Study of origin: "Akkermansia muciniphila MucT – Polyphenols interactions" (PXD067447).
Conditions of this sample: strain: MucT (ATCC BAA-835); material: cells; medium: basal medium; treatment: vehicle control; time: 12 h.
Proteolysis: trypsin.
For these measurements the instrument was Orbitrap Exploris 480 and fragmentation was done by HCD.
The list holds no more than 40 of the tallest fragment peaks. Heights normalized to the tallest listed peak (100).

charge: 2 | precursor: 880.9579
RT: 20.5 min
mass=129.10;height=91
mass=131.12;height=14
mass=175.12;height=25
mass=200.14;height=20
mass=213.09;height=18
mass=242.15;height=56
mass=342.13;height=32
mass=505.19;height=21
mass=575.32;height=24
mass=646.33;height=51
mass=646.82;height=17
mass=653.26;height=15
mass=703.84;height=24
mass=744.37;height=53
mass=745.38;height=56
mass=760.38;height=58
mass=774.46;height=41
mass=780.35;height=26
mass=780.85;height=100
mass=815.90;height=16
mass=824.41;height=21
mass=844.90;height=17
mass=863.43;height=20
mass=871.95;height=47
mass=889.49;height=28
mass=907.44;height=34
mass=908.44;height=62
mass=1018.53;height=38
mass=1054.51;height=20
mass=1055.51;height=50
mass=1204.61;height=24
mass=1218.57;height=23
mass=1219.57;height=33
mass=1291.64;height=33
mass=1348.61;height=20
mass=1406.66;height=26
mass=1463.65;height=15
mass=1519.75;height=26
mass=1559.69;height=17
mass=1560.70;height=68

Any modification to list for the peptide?
No modification to report.

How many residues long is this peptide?
15 residues.

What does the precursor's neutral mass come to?
It comes to 1759.901 Da, via (m/z − 1.00728) × 2.

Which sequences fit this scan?
LQLDSWEDKASGQKR (strong)

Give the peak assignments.
  175.12 y1
  242.15 b2
  575.32 y5
  703.84 y12++
  760.38 y13++
  774.46 y7
  815.90 y14-NH3++
  824.41 y14++
  871.95 parent-H2O++
  889.49 y8
  1018.53 y9
  1204.61 y10
  1291.64 y11
  1406.66 y12
  1519.75 y13